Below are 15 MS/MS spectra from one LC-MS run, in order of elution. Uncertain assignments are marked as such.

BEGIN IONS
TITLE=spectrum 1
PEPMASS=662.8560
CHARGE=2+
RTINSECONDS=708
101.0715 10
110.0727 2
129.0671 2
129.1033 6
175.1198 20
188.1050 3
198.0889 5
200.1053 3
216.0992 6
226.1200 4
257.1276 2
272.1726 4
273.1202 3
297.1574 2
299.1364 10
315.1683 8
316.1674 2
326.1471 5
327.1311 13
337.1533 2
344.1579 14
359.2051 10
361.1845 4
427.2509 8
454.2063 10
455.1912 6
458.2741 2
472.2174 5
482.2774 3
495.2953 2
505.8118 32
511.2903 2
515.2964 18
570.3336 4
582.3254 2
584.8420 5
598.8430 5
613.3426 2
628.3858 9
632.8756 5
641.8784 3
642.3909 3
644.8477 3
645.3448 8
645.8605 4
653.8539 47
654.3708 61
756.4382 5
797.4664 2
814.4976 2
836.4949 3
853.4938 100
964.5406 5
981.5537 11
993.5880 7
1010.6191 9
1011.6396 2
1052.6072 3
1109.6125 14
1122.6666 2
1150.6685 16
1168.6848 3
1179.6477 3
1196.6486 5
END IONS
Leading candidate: QSGAQPQLGVSPR 99%
Error: +6.0 ppm; Matched intensity: 60%; Protein match: Chaperone protein ClpB (clpB, A0A8S0WGE1); Protein positions: 76-88; Order not shown by the fragments: none
Fragment ions: 101.07 [a1] | 129.07 [int(GA)] | 175.12 [y1] | 188.11 [a2] | 198.09 [b2-H2O] | 200.11 [int(AQ)] | 216.10 [b2] | 226.12 [int(QP)] | 257.13 [int(GAQ)] | 272.17 [y2] | 273.12 [b3] | 297.16 [int(AQP)] | 326.15 [b4-H2O] | 327.13 [b4-NH3] | 344.16 [b4] | 359.21 [y3] | 427.25 [y8++] | 454.21 [b5-H2O] | 455.19 [b5-NH3] | 458.27 [y4] | 472.22 [b5] | 482.28 [y9-H2O++] | 495.30 [int(PQLGV)] | 515.30 [y5] | 628.39 [y6] | 653.85 [parent-H2O++] | 756.44 [y7] | 853.49 [y8] | 981.55 [y9] | 1109.61 [y11] | 1196.65 [y12]
Another precursor seems to contribute: KGEPVAIGRLER/2 at m/z 662.89, with 315.17 [b3] | 511.29 [b5] | 582.33 [b6] | 814.50 [y7] | 1010.62 [y9] | 1150.67 [b11]

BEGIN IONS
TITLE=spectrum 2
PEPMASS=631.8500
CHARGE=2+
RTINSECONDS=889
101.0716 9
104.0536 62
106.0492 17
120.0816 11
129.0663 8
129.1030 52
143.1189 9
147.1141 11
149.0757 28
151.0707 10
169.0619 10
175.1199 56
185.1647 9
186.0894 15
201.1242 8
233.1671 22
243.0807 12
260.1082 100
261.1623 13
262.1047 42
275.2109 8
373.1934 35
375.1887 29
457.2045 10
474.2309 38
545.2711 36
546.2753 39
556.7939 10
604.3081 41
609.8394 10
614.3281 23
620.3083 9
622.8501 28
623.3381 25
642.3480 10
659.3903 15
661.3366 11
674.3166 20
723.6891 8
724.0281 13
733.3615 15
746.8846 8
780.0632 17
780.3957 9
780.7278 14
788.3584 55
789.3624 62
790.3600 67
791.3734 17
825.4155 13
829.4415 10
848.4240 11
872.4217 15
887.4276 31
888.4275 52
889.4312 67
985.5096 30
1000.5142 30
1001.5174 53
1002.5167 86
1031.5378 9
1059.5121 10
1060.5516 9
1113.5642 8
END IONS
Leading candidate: FILREPGSSTR 99%
Error: +6.0 ppm; Matched intensity: 26%; Protein match: HTH-type transcriptional activator CmpR (DEACI_0236, A0A8S0WQX9); Protein positions: 191-201; Order not shown by the fragments: F1-I2, P6-T10
Fragment ions: 120.08 [immonium F] | 175.12 [y1] | 233.17 [a2] | 261.16 [b2] | 604.31 [y6] | 622.85 [parent-H2O++] | 623.34 [parent-NH3++] | 659.39 [b5] | 733.36 [y7] | 872.42 [y8-NH3] | 889.43 [y8] | 985.51 [y9-NH3] | 1002.52 [y9]
Another precursor seems to contribute: MQLVNEAPSDR/2 at m/z 630.31, with 260.11 [b2] | 373.19 [b3] | 474.23 [y4] | 545.27 [y5] | 674.32 [y6] | 788.36 [y7] | 887.43 [y8] | 1000.51 [y9]

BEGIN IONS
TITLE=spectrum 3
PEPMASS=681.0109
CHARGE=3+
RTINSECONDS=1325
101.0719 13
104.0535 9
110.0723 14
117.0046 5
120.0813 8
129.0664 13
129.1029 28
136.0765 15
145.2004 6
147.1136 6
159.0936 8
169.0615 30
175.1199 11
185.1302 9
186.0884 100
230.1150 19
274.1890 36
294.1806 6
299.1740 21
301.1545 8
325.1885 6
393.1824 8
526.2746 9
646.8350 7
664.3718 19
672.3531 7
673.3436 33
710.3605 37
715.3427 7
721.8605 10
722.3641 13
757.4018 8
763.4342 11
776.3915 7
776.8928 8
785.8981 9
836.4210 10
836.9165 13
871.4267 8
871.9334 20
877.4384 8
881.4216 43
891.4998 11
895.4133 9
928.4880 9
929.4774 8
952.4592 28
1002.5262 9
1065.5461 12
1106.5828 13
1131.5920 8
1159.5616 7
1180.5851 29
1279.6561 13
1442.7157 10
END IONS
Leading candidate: GQIATQYVDLAGNPSHDVR 99%
Error: +4.1 ppm; Matched intensity: 68%; Protein match: AIR synthase related protein, C-terminal domain (DEACI_1918, A0A8S0WNE0); Protein positions: 1248-1266; Order not shown by the fragments: G1-Q2, G12-N13, P14-S15, H16-D17
Fragment ions: 101.07 [immonium Q] | 110.07 [immonium H] | 129.07 [int(AG)] | 136.08 [immonium Y] | 169.06 [b2-NH3] | 175.12 [y1] | 185.13 [int(IA)] | 186.09 [b2] | 230.12 [int(TQ)] | 274.19 [y2] | 299.17 [b3] | 301.15 [int(ATQ)] | 393.18 [int(TQY)] | 526.27 [y4] | 710.36 [y6] | 721.86 [y13++] | 722.36 [y13++ 13C] | 776.89 [y14-H2O++] | 785.90 [y14++] | 836.42 [y15++] | 836.92 [y15++ 13C] | 871.93 [y16++] | 881.42 [y8] | 928.49 [y17++] | 952.46 [y9] | 1065.55 [y10] | 1180.59 [y11] | 1279.66 [y12] | 1442.72 [y13]

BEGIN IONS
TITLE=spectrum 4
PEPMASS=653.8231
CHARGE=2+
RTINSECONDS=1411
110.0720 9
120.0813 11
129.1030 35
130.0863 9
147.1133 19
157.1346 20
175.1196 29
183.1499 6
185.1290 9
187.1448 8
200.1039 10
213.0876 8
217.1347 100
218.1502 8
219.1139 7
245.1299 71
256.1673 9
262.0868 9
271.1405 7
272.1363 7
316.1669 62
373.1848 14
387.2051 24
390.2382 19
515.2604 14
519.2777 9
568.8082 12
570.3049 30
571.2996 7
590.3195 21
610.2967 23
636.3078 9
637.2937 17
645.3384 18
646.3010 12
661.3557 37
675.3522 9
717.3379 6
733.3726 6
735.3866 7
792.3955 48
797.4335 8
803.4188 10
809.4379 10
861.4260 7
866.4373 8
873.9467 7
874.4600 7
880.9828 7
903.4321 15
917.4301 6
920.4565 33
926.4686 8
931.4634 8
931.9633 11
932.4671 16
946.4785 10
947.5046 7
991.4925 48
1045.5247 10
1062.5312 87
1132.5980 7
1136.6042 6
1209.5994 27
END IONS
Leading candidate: M(ox)NLEQWTVGGR 90%
Error: +13.8 ppm; Matched intensity: 8%; Protein match: Na+/solute symporter (DEACI_0804, A0A8S0Y034); Protein positions: 28-38; Order not shown by the fragments: M1-N2, W6-G10
Fragment ions: 175.12 [y1] | 262.09 [b2] | 272.14 [y3-NH3] | 571.30 [y10-H2O++] | 675.35 [y6] | 803.42 [y7] | 932.47 [y8]

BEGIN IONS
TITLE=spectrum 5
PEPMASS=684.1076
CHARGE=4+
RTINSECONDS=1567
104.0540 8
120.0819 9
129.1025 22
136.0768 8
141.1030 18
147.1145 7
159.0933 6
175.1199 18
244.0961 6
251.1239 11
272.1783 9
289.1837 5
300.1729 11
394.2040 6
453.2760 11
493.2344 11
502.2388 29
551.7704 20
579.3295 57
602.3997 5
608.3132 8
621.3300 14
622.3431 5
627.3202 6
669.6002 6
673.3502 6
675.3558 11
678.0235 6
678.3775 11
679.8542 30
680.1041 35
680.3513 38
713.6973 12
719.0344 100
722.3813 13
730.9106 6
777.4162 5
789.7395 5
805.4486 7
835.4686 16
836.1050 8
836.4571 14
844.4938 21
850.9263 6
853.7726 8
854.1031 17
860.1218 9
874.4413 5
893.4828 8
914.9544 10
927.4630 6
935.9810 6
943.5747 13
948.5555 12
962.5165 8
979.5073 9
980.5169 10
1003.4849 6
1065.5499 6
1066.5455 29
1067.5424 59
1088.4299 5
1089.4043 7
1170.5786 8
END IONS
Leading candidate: PIRPDERDYMAQINEAKEFVRR 90%
Error: +7.2 ppm; Matched intensity: 43%; Protein match: Purine nucleoside phosphorylase (DEACI_2543, A0A8S0W8U4); Protein positions: 2-23; Order not shown by the fragments: P1-R3, P4-D5, E6-D8, Y9-M10, A11-E15, A16-E18, F19-R21
Fragment ions: 104.05 [immonium M] | 120.08 [immonium F] | 136.08 [immonium Y] | 175.12 [y1] | 289.18 [y4++] | 453.28 [y7++] | 579.33 [b5] | 622.34 [y10-H2O++] | 679.85 [parent-NH3++++] | 680.10 [parent-NH3++++ 13C] | 680.35 [parent-NH3++++ 13C2] | 719.03 [y17+++] | 730.91 [y12++] | 789.74 [y19+++] | 853.77 [b21+++] | 854.10 [b21+++ 13C] | 914.95 [b15++] | 979.51 [b8] | 980.52 [b8 13C]

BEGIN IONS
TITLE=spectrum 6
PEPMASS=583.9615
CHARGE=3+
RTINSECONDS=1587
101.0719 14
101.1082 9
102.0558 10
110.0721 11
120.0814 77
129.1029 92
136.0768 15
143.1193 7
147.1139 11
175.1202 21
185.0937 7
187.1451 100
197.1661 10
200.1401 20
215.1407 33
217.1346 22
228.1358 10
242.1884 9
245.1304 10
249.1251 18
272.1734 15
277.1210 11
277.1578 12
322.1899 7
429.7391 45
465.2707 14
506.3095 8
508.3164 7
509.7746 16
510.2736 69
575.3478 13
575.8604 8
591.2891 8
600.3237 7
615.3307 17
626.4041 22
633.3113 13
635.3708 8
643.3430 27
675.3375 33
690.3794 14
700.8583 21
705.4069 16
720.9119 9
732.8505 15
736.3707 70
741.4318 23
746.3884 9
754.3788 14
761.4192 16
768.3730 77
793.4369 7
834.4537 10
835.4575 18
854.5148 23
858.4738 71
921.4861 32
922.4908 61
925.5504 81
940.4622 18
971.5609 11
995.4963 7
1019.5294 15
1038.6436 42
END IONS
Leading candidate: TLADSAM(ox)DEVIAWRR 90%
Error: +6.3 ppm; Matched intensity: 27%; Protein match: N-acyl-L-amino acid amidohydrolase (DEACI_0801, A0A8S0X6S2); Protein positions: 58-72; Order not shown by the fragments: T1-L2, S5-D8, E9-R14
Fragment ions: 102.06 [immonium E] | 175.12 [y1] | 187.15 [a2] | 215.14 [b2] | 465.27 [y7++] | 643.34 [y11-CH4SO++] | 675.34 [y11++] | 700.86 [y12-CH4SO++] | 732.85 [y12++] | 736.37 [y13-CH4SO++] | 768.37 [y13++]
Another precursor seems to contribute: KLALDLQIPR/2 at m/z 583.87, with 242.19 [b2] | 272.17 [y2] | 626.40 [y5] | 741.43 [y6] | 854.51 [y7] | 925.55 [y8]

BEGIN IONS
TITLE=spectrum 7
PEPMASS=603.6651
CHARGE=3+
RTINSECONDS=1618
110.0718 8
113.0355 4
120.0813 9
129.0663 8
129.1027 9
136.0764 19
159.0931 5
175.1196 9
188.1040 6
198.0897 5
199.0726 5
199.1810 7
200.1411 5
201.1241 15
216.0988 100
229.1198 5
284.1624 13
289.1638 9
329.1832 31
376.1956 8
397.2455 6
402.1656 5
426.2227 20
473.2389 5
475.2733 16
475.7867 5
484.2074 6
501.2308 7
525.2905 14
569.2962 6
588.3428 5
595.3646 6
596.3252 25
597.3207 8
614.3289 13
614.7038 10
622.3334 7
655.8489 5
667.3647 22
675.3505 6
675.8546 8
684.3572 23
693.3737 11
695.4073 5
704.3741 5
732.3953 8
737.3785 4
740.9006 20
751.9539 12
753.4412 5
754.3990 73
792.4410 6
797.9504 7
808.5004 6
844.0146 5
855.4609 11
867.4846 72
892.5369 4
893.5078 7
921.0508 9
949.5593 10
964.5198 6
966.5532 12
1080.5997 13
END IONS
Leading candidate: TNILGTENVLSAAVHNR 99%
Error: +10.7 ppm; Matched intensity: 62%; Protein match: UDP-glucose 4-epimerase (DEACI_2085, A0A8S0VYL3); Protein positions: 99-115; Order not shown by the fragments: T1-N2, T6-E7
Fragment ions: 110.07 [immonium H] | 175.12 [y1] | 188.10 [a2] | 198.09 [b2-H2O] | 199.07 [b2-NH3] | 201.12 [int(LS)] | 216.10 [b2] | 289.16 [y2] | 329.18 [b3] | 402.17 [int(GTEN)] | 426.22 [y3] | 525.29 [y4] | 596.33 [y5] | 655.85 [y12++] | 667.36 [y6] | 675.35 [y13-H2O++] | 675.85 [y13-H2O++ 13C] | 684.36 [y13++] | 737.38 [y7-NH3] | 740.90 [y14++] | 754.40 [y7] | 867.48 [y8] | 966.55 [y9] | 1080.60 [y10]
Another precursor seems to contribute: GWATVAAFQTR/2 at m/z 604.32, with 622.33 [y5] | 693.37 [y6] | 792.44 [y7] | 964.52 [y9]

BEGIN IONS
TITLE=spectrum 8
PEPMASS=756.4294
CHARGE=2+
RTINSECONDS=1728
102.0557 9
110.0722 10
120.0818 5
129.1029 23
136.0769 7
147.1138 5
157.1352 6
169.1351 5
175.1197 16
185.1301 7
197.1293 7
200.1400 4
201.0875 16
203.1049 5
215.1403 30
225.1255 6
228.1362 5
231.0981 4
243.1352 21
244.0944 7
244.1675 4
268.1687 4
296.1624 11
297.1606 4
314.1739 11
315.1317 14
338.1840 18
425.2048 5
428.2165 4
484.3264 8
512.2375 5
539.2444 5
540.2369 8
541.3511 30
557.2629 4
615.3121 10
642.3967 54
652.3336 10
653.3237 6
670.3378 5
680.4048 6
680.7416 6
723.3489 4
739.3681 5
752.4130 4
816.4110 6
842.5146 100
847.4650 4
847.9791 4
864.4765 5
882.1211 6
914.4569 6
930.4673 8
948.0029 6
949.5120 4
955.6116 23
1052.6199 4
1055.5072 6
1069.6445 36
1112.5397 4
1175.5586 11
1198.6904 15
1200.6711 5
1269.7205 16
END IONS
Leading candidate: ELAENLSITGPVLR 99%
Error: +5.8 ppm; Matched intensity: 72%; Protein match: NADH-quinone oxidoreductase subunit D (nuoD, A0A8S0X0P8); Protein positions: 210-223; Order not shown by the fragments: E1-L2, S7-I8, P11-L13
Fragment ions: 102.06 [a1] | 157.14 [int(LA-CO)] | 169.14 [int(PV-CO)] | 175.12 [y1] | 185.13 [int(LA)] | 197.13 [int(PV)] | 200.14 [int(NL-CO)] | 201.09 [int(AE)] | 215.14 [a2] | 225.13 [b2-H2O] | 228.14 [int(NL)] | 243.14 [b2] | 244.09 [int(EN)] | 296.16 [b3-H2O] | 314.17 [b3] | 315.13 [int(AEN)] | 425.20 [b4-H2O] | 428.22 [int(LAEN)] | 484.33 [y4] | 539.24 [b5-H2O] | 540.24 [b5-NH3] | 541.35 [y5] | 557.26 [b5] | 642.40 [y6] | 652.33 [b6-H2O] | 653.32 [b6-NH3] | 670.34 [b6] | 739.37 [b7-H2O] | 842.51 [y8] | 955.61 [y9] | 1052.62 [y10-NH3] | 1069.64 [y10] | 1198.69 [y11] | 1269.72 [y12]

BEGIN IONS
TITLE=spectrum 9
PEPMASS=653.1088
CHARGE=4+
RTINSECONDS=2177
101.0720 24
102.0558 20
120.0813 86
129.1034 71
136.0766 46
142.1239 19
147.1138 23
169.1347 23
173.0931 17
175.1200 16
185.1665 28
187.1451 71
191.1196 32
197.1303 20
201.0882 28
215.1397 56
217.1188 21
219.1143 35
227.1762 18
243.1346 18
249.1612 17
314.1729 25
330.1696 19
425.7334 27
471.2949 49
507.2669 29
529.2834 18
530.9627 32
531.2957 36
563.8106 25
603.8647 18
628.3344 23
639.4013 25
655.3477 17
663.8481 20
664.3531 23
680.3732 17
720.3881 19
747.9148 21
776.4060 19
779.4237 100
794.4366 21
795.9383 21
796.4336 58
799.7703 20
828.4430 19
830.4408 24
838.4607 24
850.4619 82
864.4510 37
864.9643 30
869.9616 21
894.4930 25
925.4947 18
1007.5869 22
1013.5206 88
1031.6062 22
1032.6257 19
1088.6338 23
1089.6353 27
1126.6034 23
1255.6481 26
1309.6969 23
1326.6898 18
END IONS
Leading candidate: ITDVDAKTVVQLAELYAGNHPAGVK 90%
Error: +7.7 ppm; Matched intensity: 53%; Protein match: Dimethyl sulfoxide reductase DmsA (DEACI_1722, A0A8S0WHC7); Protein positions: 397-421; Order not shown by the fragments: I1-T2, V4-Q11, G18-H20, P21-V24
Fragment ions: 101.07 [immonium Q] | 102.06 [immonium E] | 129.10 [y1-H2O] | 136.08 [immonium Y] | 147.11 [y1] | 173.09 [int(AE-CO)] | 187.15 [a2] | 197.13 [b2-H2O] | 201.09 [int(AE)] | 215.14 [b2] | 243.13 [int(EL)] | 314.17 [int(LAE)] | 330.17 [b3] | 425.73 [y9++] | 471.29 [y5] | 507.27 [y10++] | 563.81 [y11++] | 628.33 [y12++] | 655.35 [y13-NH3++] | 663.85 [y13++] | 664.35 [y13++ 13C] | 720.39 [y14++] | 779.42 [y8] | 850.46 [y9] | 925.49 [b9-H2O] | 1013.52 [y10] | 1126.60 [y11] | 1255.65 [y12] | 1326.69 [y13]

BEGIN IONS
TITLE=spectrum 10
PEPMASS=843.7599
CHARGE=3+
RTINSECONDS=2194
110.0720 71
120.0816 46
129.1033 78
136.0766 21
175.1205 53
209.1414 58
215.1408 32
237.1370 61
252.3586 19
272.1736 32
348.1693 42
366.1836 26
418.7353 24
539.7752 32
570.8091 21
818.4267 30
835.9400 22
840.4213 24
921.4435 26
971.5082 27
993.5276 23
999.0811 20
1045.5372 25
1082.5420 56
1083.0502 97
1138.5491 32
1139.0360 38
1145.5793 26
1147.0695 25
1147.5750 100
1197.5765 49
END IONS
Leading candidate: HVEPLLSLDNAFDAGDLREFDR 60% / anything else 40%
Fragment ions: 110.07 [immonium H] | 120.08 [immonium F] | 175.12 [y1] | 209.14 [a2] | 237.14 [b2] | 348.17 [b3-H2O] | 366.18 [b3] | 539.78 [y9++] | 818.43 [y6-NH3] | 1082.54 [y19++] | 1083.05 [y19++ 13C] | 1138.55 [y20-NH3++] | 1147.07 [y20++]

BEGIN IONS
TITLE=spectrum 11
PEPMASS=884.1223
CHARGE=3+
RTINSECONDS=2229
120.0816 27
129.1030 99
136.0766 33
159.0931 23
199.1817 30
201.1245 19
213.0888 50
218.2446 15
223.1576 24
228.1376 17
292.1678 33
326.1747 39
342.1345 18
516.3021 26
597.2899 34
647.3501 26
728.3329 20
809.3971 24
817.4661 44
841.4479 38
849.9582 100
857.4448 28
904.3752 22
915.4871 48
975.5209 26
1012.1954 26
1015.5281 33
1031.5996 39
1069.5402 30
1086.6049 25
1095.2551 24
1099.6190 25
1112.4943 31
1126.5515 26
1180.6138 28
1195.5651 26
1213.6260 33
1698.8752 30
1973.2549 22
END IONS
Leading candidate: YKPDEFSVNDPDLVTLAVSHYIK 60% / anything else 40%
Fragment ions: 120.08 [immonium F] | 129.10 [y1-H2O] | 136.08 [immonium Y] | 292.17 [b2] | 516.30 [y9++] | 647.35 [y5] | 817.47 [y7] | 1031.60 [y9]

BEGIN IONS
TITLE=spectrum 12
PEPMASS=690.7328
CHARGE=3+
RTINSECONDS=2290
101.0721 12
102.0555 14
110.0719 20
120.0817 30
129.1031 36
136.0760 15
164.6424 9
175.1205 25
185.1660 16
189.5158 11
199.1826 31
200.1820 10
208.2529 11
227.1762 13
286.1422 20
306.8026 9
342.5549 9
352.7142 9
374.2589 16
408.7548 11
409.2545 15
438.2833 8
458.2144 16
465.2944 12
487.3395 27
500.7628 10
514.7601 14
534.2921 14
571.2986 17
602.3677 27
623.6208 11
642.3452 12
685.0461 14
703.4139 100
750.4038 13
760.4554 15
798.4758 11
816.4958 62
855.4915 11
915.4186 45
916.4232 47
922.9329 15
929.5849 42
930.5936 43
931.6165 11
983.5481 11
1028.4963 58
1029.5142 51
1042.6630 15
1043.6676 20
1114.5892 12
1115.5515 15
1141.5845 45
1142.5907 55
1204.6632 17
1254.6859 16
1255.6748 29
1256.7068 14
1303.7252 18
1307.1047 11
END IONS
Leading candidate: DDLTRDQALLLLTDLAKR 90%
Error: +13.8 ppm; Matched intensity: 59%; Protein match: Cytosolic protein (DEACI_0978, A0A8S0W9E1); Protein positions: 6-23; Order not shown by the fragments: D1-A8, A16-K17
Fragment ions: 101.07 [immonium Q] | 175.12 [y1] | 199.18 [int(LL-CO)] | 227.18 [int(LL)] | 374.26 [y3] | 408.75 [y7++] | 458.21 [b8++] | 465.29 [y8++] | 487.34 [y4] | 514.76 [b9++] | 571.30 [b10++] | 602.37 [y5] | 685.05 [parent-NH3+++] | 703.41 [y6] | 798.48 [y7-H2O] | 816.50 [y7] | 855.49 [y15-NH3++] | 915.42 [b8] | 916.42 [b8 13C] | 929.58 [y8] | 930.59 [y8 13C] | 1028.50 [b9] | 1042.66 [y9] | 1141.58 [b10] | 1142.59 [b10 13C] | 1254.69 [b11]

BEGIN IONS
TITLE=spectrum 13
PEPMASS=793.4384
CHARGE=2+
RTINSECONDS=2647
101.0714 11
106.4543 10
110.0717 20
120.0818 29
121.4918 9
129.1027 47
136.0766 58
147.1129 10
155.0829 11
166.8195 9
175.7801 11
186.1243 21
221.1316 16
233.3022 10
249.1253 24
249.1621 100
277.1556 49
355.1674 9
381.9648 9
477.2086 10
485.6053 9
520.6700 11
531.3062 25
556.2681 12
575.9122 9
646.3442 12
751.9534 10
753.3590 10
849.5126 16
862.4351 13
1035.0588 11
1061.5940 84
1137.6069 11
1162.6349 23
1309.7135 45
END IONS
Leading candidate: YIFTPDTLEFLVK 90%
Error: +11.5 ppm; Matched intensity: 71%; Protein match: DegV domain-containing protein CPE0026 (DEACI_2597, A0A8S0XC30); Protein positions: 157-169; Order not shown by the fragments: Y1-I2, P5-D6, T7-V12
Fragment ions: 120.08 [immonium F] | 129.10 [y1-H2O] | 136.08 [immonium Y] | 147.11 [y1] | 221.13 [int(FT-CO)] | 249.13 [int(FT)] | 249.16 [a2] | 277.16 [b2] | 531.31 [y9++] | 556.27 [int(PDTLE)] | 646.34 [y11-H2O++] | 849.51 [y7] | 1061.59 [y9] | 1162.63 [y10] | 1309.71 [y11]

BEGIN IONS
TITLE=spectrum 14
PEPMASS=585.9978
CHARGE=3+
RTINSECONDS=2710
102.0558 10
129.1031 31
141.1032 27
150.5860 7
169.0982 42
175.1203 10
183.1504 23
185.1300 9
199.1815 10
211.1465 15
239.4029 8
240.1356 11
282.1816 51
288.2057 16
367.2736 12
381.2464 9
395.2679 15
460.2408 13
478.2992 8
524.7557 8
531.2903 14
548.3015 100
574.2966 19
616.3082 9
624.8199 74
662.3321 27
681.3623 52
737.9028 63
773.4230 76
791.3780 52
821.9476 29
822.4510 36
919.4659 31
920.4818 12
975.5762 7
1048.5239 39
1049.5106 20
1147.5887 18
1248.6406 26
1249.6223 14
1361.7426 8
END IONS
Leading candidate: LPAGAWVLVK(ac)GSRGM(ox)R 80% / anything else 20%
Fragment ions: 175.12 [y1] | 183.15 [a2] | 211.15 [b2] | 282.18 [b3] | 548.30 [y15+++] | 737.90 [y13++] | 773.42 [y14++] | 821.95 [y15++] | 822.45 [y15++ 13C]

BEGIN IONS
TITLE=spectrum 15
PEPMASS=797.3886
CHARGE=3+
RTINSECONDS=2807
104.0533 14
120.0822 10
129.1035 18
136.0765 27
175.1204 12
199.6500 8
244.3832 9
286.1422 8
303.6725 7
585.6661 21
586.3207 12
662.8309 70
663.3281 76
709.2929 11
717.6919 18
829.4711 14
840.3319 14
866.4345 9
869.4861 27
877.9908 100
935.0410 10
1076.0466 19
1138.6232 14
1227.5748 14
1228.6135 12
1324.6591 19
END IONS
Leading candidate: MGLDYEMLLPPYDYDLASVGK 60% / anything else 40%
Fragment ions: 104.05 [immonium M] | 129.10 [y1-H2O] | 136.08 [immonium Y] | 286.14 [int(GLD)] | 662.83 [y12++] | 663.33 [y12++ 13C] | 709.29 [b6] | 840.33 [b7] | 1324.66 [y12]

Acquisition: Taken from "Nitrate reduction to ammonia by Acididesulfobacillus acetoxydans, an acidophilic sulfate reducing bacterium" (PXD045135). Sample origin: Acididesulfobacillus acetoxydans. The sample: strain: DSM 29876; material: cells; medium: anoxic basal medium with glycerol and yeast extract; time: mid-exponential phase; treatment: nitrate as electron acceptor (20 mM nitrate). The proteins underwent trypsin digestion. Instrument: Orbitrap Exploris 480, HCD.